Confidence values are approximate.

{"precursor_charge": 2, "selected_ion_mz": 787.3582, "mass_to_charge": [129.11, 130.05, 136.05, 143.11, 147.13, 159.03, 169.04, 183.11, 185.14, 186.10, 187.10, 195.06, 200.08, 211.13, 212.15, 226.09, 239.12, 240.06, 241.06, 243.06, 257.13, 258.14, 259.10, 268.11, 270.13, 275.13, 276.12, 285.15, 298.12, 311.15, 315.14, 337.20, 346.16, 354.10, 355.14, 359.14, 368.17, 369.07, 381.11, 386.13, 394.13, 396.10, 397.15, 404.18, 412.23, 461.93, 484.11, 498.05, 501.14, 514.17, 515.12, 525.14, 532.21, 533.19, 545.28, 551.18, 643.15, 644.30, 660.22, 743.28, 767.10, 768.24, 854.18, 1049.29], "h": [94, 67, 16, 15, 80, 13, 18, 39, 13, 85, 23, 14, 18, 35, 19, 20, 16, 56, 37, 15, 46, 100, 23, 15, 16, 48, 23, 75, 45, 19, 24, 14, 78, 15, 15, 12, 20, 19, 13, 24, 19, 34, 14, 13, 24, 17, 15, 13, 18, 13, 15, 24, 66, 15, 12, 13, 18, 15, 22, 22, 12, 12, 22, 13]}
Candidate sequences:
1. [Ammonia-loss]-QVGQENQM[Oxidation]QWAQK | very strong
Calculated mass: 1572.6991 Da | Explained intensity: 46% | Protein's organism: Mus musculus | Order taken from the database: Q1-V2, N6-Q7
Annotated peaks:
| m/z | ion |
|---|---|
| 129.11 | y1-H2O+ |
| 147.13 | y1+ |
| 159.03 | imm. W |
| 183.11 | a2+ |
| 211.13 | b2+ |
| 240.06 | a3+ |
| 257.13 | y2-H2O+ |
| 258.14 | y2-NH3+ |
| 268.11 | b3+ |
| 275.13 | y2+ |
| 346.16 | y3+ |
| 368.17 | a4+ |
| 396.10 | b4+ |
| 404.18 | y6++ |
| 514.17 | y4-H2O+ |
| 525.14 | b5+ |
| 532.21 | y4+ |
| 533.19 | y4+ 13C |
| 660.22 | y5+ |
| 1049.29 | y8+ |

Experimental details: The origin of the sample is Mus musculus. Conditions of this sample: material: spinal cord lysate; extract: SDS-PAGE gel slice, in-gel trypsin digest. The spectra were recorded on Orbitrap Fusion Lumos. Expect fragment mass errors of up to 0.5 m/z.